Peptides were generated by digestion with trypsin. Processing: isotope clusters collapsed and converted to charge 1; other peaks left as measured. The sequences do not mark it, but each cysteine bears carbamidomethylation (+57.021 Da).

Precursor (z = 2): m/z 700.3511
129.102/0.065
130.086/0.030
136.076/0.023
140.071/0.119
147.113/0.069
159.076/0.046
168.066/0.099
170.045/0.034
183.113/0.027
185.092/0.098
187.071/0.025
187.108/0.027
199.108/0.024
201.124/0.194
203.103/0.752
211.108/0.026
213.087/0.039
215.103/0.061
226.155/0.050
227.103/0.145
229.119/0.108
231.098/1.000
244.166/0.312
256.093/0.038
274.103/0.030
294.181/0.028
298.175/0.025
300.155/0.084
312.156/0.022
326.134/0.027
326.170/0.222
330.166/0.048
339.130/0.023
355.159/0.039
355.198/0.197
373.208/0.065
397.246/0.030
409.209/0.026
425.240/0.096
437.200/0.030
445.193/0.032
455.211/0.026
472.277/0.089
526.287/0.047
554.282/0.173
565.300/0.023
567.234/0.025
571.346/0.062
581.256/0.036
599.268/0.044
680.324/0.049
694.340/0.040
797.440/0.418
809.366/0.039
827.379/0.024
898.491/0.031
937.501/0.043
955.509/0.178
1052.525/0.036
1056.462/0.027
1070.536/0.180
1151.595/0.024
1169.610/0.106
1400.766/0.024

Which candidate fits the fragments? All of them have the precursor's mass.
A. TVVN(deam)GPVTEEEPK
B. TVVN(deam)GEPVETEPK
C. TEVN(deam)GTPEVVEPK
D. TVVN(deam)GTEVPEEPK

C, namely TEVN(deam)GTPEVVEPK. b and y ions matched in the spectrum: 4 for A, 4 for B, 13 for C and 4 for D.

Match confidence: almost certain
Explained peaks:
- y1-H2O+, 129.102
- y1-NH3+, 130.086
- y1+, 147.113
- internal-GT, 159.076
- internal-VN(deam)-CO, 187.108
- internal-TP, 199.108
- internal-EV-CO, 201.124
- a2+, 203.103
- internal-EV-H2O, 211.108
- b2-H2O+, 213.087
- internal-VN(deam), 215.103
- y2-H2O+, 226.155
- internal-PE, 227.103
- internal-EV, 229.119
- b2+, 231.098
- y2+, 244.166
- internal-N(deam)GT-H2O, 256.093
- internal-N(deam)GT, 274.103
- b3-H2O+, 312.156
- internal-PEV, 326.170
- b3+, 330.166
- y3-H2O+, 355.198
- y3+, 373.208
- internal-PEVV, 425.240
- b4+, 445.193
- y4+, 472.277
- internal-PEVVE, 554.282
- y5+, 571.346
- y7+, 797.440
- y8+, 898.491
- y9-H2O+, 937.501
- y9+, 955.509
- y10-H2O+, 1052.525
- y10+, 1070.536
- y11-H2O+, 1151.595
- y11+, 1169.610